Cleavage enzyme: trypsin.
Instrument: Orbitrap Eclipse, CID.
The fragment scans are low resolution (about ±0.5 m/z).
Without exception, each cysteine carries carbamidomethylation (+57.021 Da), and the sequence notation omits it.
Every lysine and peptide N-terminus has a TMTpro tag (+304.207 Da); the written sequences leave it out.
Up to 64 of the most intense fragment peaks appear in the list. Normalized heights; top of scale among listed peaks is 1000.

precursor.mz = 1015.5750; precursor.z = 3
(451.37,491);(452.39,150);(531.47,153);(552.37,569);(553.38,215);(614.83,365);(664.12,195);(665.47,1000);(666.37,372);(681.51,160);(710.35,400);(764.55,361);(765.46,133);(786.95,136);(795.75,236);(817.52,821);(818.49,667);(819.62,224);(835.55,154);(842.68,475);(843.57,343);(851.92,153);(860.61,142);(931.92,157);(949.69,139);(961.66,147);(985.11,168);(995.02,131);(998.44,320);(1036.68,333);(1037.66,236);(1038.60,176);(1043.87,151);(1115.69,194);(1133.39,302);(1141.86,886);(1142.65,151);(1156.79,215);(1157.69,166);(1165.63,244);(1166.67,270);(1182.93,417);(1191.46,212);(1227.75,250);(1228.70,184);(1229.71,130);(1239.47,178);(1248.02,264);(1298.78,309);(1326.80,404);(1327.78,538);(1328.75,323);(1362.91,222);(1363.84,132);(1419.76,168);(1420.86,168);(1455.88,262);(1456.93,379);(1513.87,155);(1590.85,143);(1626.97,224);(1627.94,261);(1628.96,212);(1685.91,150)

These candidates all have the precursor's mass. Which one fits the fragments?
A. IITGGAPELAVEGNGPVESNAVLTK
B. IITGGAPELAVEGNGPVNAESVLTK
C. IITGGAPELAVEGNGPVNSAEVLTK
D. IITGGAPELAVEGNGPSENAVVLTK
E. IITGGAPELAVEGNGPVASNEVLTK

A, which is IITGGAPELAVEGNGPVESNAVLTK.

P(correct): 99%
Assigned peaks:
m/z 451.37: y1
m/z 452.39: y1 M+1
m/z 531.47: b2
m/z 552.37: y2
m/z 553.38: y2 M+1
m/z 664.12: b11^2
m/z 665.47: y3
m/z 666.37: y3 M+1
m/z 681.51: y10^2
m/z 764.55: y4
m/z 765.46: y4 M+1
m/z 795.75: y13^2
m/z 817.52: b6
m/z 835.55: y5
m/z 842.68: b15^2
m/z 949.69: y6
m/z 1036.68: y7
m/z 1037.66: y7 M+1
m/z 1156.79: b9
m/z 1157.69: b9 M+1
m/z 1165.63: y8
m/z 1227.75: b10
m/z 1228.70: b10 M+1
m/z 1298.78: a11
m/z 1326.80: b11
m/z 1455.88: b12
m/z 1626.97: b14
m/z 1627.94: b14 M+1